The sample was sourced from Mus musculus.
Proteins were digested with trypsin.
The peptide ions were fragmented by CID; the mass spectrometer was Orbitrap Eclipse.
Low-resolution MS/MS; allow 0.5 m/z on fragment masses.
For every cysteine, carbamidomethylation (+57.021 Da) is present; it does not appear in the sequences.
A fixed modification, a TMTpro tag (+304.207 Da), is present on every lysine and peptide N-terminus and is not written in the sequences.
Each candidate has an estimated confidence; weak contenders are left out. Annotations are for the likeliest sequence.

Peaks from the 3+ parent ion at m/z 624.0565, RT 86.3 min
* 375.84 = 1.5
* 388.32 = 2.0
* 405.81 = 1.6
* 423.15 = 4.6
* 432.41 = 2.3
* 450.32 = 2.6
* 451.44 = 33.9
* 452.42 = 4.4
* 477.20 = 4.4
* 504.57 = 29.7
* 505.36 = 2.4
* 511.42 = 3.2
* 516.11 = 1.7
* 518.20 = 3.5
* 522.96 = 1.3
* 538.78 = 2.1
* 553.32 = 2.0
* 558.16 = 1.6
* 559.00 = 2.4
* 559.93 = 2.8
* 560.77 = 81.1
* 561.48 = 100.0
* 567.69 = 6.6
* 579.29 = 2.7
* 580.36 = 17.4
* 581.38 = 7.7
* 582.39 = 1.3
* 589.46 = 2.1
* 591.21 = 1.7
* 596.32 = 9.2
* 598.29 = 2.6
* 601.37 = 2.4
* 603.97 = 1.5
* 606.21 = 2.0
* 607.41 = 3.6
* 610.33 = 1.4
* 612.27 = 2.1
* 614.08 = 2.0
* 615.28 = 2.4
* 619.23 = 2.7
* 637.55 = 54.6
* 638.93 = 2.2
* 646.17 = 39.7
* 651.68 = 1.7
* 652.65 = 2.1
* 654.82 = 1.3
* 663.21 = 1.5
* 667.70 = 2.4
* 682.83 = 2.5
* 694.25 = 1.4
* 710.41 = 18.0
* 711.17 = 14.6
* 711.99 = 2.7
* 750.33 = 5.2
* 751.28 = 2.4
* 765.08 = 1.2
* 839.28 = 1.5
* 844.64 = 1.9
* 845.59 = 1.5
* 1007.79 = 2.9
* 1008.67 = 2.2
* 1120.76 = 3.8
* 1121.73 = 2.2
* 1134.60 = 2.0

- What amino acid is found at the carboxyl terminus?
  Lysine (K).

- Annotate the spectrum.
  432.41: y5++
451.44: y1
452.42: y1 13C
504.57: b6++
560.77: b7++
580.36: y2
581.38: y2 13C
637.55: y3
646.17: b9++
710.41: b10++
1007.79: b6
1120.76: b7
1121.73: b7 13C

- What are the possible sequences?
  LELLAYLLGEK 0.99

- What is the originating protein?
  Glutathione S-transferase kappa 1 (Gstk1, Q9DCM2), residues 203 to 213.